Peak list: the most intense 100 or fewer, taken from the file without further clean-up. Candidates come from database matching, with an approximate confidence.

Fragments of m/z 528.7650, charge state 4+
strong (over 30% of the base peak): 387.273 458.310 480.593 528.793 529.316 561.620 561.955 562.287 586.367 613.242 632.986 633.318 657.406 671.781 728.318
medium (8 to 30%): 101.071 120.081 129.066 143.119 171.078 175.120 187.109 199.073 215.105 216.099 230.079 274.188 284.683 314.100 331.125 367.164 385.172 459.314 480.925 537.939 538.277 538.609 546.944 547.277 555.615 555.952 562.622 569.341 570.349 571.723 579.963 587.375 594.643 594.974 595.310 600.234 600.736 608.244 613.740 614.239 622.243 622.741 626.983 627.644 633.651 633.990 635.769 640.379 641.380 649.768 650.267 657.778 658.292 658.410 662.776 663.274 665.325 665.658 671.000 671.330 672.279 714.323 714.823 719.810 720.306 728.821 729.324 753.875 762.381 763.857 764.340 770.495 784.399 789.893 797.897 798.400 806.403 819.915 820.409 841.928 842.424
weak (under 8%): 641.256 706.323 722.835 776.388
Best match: TNDVAGDGTTTATVLAQAIVR and a calcium ion in place of two protons (+37.947 Da), position not fixed by the fragments (fairly high)
Labelled peaks:
  175.120 y1+
  274.188 y2+
  387.273 y3+
  458.310 y4+
  586.367 y5+
  657.406 y6+
  770.495 y7+
  806.403 y16++
  841.928 y17++
  216.099 b2+
  331.125 b3+
  569.341 y5-NH3+
  640.379 y6-NH3+
  797.897 y16-NH3++
  199.073 b2-NH3+
  314.100 b3-NH3+
  101.071 immonium Q
  459.314 y4+ isotope
  570.349 y5-NH3+ isotope
  587.375 y5+ isotope
  641.380 y6-NH3+ isotope
  658.410 y6+ isotope
  798.400 y16-NH3++ isotope
  842.424 y17++ isotope

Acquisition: This sample is of Desulfofundulus sp. TPOSR origin. The sample: strain: TPOSR (DSM 110707); genome: GCF_011393055.1; material: cells; treatment: lactate (20 mM) as electron donor; time: mid-exponential phase. The protease here was trypsin. Spectra were recorded on Orbitrap Exploris 480 using HCD fragmentation.